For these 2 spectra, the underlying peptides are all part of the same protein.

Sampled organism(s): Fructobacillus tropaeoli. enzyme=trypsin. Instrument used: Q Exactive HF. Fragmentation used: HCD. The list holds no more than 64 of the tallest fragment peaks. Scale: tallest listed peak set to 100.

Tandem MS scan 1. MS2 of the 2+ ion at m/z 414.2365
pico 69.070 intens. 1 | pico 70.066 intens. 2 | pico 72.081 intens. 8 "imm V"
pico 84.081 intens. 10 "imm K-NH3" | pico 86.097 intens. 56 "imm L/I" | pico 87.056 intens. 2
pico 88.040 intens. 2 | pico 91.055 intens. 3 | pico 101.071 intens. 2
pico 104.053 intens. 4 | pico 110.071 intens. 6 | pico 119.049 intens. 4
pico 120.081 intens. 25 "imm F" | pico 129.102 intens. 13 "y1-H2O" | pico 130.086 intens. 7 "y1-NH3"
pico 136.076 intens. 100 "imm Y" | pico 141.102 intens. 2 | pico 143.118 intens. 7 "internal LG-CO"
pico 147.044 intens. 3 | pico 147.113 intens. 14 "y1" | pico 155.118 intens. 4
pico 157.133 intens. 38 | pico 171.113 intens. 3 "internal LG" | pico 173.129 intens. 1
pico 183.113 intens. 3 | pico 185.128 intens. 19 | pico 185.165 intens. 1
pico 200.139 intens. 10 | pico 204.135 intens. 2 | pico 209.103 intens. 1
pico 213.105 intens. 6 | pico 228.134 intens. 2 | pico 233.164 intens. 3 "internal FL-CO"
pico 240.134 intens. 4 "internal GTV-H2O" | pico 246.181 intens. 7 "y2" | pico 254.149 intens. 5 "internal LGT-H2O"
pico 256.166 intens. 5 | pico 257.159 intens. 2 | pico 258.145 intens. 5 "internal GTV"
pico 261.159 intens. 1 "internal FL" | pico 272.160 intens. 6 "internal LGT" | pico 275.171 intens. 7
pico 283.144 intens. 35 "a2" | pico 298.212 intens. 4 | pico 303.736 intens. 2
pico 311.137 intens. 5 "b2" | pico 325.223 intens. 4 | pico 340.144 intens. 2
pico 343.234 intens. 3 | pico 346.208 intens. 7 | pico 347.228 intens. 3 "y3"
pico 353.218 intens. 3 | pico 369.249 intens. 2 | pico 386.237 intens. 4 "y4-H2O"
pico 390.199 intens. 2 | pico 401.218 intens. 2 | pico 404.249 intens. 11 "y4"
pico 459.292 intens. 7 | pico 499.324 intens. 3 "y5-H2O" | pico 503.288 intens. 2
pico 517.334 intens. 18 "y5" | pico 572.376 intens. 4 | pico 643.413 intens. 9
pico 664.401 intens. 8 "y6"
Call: YFLGTVK (prob. 0.99)
Apparently also in the isolation window: ALALLAQK, 2+, precursor 414.27. Ions: b2 185.13, b3 256.17, y2 275.17, y3 346.21, b4 369.25, y4 459.29, y5 572.38, y6 643.41

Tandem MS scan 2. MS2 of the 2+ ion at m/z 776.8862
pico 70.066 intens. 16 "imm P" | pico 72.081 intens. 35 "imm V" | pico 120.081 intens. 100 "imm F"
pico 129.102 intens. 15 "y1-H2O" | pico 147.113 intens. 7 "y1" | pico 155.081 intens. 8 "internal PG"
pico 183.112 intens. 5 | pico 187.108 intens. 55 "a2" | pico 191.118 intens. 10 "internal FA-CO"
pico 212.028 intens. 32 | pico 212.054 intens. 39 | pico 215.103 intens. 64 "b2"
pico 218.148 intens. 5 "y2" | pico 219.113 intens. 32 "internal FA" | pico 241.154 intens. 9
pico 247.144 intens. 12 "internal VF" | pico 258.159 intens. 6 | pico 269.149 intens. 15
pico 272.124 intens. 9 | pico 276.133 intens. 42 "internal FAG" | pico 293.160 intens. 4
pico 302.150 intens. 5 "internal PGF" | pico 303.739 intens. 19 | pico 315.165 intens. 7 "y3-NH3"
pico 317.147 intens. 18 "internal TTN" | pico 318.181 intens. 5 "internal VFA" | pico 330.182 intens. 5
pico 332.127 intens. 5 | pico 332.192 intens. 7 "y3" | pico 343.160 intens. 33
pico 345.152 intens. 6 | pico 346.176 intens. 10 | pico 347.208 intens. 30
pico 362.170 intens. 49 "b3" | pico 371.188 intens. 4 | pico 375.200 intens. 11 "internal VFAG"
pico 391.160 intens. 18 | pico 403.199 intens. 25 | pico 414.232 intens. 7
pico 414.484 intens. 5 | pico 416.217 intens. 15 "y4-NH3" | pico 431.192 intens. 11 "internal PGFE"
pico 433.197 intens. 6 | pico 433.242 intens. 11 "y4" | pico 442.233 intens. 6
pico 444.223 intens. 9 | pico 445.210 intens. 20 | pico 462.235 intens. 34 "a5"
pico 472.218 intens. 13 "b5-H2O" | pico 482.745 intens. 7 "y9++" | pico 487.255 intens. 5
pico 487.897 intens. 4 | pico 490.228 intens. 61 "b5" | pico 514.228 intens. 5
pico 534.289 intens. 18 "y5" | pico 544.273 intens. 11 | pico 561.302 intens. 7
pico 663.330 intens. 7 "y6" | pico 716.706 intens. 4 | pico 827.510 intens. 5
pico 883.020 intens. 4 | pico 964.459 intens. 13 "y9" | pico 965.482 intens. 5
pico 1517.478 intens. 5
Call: DVFAGVPGFETTNAK (prob. 0.99)

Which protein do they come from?
Tyrosine--tRNA ligase (tyrS, A0A3F3HG44).

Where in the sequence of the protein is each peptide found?
DVFAGVPGFETTNAK (333-347), YFLGTVK (409-415).

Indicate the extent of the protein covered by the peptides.
The peptides cover 22 of the 415 residues, i.e. 5%.